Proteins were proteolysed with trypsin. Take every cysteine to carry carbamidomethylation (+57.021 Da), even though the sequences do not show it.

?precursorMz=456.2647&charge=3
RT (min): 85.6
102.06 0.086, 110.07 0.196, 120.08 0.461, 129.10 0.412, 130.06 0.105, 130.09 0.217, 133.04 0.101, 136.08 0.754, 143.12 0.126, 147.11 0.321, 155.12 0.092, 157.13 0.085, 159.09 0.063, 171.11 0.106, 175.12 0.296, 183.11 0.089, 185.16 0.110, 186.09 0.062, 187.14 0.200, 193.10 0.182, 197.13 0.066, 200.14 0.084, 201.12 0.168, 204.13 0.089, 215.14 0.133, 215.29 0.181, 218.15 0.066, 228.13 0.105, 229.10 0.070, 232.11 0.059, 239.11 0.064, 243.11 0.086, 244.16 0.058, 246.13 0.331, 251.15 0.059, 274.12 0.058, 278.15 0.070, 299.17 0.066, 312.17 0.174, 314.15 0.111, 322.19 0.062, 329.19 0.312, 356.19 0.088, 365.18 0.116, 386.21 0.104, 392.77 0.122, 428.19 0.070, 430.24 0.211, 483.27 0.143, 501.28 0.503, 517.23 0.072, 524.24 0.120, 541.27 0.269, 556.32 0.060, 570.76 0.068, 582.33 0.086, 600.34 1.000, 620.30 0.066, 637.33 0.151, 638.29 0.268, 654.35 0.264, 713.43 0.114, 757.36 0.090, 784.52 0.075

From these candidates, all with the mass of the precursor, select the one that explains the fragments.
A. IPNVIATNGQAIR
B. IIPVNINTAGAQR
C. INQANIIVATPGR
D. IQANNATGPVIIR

Candidate C.

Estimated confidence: 0.99
What each peak is: 175.12 y_1+ +R, 329.19 y_3+ +PG, 430.24 y_4+ +T, 501.28 y_5+ +A, 600.34 y_6+ +V, 713.43 y_7+ +I, 228.13 b_2+ +IN, 356.19 b_3+ +Q, 541.27 b_5+ +AN, 654.35 b_6+ +I, 312.17 y_3-NH3+, 483.27 y_5-H2O+, 582.33 y_6-H2O+, 524.24 b_5-NH3+, 637.33 b_6-NH3+, 200.14 a_2+, 299.17 int ANI, 314.15 int NQA, 428.19 int NQAN